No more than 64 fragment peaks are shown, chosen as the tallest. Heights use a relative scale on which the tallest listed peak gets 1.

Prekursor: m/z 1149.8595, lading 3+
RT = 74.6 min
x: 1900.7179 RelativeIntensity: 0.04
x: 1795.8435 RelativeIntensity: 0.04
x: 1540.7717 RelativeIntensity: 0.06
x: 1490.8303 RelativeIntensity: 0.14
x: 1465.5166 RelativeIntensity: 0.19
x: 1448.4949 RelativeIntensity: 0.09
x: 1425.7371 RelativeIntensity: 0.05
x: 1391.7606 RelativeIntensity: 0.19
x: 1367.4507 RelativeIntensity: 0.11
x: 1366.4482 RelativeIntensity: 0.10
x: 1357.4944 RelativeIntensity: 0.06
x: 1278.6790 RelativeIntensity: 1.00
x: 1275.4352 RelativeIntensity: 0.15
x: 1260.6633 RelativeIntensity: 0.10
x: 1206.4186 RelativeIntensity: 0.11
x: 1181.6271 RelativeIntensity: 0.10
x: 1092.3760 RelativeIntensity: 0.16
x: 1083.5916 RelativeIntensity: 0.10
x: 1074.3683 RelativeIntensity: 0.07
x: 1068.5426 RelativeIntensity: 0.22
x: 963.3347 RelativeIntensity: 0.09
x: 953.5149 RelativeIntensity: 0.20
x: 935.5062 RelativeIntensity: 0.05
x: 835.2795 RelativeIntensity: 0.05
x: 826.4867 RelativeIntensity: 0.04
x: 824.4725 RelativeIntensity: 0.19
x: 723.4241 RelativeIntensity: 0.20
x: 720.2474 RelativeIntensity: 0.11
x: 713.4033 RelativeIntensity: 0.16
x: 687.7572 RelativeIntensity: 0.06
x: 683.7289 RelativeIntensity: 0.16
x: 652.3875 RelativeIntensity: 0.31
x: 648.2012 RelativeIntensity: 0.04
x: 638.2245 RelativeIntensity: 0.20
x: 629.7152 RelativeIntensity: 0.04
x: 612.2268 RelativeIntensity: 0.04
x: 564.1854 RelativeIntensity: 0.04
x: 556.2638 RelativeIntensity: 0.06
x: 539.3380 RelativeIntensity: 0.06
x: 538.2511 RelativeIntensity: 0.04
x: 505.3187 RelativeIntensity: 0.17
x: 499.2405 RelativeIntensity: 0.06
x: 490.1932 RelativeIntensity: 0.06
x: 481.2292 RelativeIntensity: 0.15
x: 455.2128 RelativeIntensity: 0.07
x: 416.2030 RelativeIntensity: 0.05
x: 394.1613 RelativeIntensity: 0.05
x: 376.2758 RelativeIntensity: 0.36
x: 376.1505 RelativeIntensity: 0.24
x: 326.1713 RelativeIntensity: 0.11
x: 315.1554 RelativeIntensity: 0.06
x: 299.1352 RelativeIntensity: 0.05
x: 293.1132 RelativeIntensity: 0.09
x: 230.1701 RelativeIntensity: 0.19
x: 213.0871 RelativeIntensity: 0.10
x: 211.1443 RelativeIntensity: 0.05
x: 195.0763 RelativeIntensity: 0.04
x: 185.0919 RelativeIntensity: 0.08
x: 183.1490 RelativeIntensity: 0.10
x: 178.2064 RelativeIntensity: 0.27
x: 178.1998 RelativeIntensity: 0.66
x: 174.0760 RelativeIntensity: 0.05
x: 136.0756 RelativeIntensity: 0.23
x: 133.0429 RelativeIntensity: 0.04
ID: DPNYDDDQENC[Carbamidomethyl]VYETVVLPLDETAFEK[TMT6plex] (almost certain)
Modified residues: carbamidomethylation on C11 and a TMT 6/10/11-plex tag on K27 | Chemical formula: C147[13C]4H224N33[15N]O56S | Calculated monoisotopic mass: 3446.5551 Da | Share of listed intensity explained: 69% | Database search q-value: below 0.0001 | Source protein: Programmed cell death protein 4 (Pdcd4, Q61823) | Position in protein: 140-166 | Order taken from the database: D1-P2, N3-Y4, Y13-V16
Annotated peaks: imm C(cam) (133.0429), imm Y (136.0756), int(LP-28) (183.1490), a2 (185.0919), b2-18 (195.0763), int(LP) (211.1443), b2 (213.0871), whole tag (230.1701), int(YE) (293.1132), a3 (299.1352), int(PLD) (326.1713), int(YET-18) (376.1505), y1 (376.2758), int(YET) (394.1613), int(PLDE) (455.2128), b4 (490.1932), y2 (505.3187), int(PLDET) (556.2638), y3 (652.3875), b6 (720.2474), y4 (723.4241), y5 (824.4725), b7 (835.2795), y6-18 (935.5062), y6 (953.5149), b8 (963.3347), y7 (1068.5426), b9-18 (1074.3683), b9 (1092.3760), y8 (1181.6271), b10 (1206.4186), y9-18 (1260.6633), y9 (1278.6790), b11 (1366.4482), b11 iso1 (1367.4507), y10 (1391.7606), b12-17 (1448.4949), b12 (1465.5166), y11 (1490.8303)

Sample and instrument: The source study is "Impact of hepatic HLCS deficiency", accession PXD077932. The sample derives from Mus musculus. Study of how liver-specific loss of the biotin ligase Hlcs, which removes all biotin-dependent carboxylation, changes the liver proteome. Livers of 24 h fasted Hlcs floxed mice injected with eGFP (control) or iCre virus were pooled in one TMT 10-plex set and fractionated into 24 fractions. Enzyme used for proteolysis: trypsin. Fragmentation was carried out by HCD, with Orbitrap Fusion Lumos as the instrument.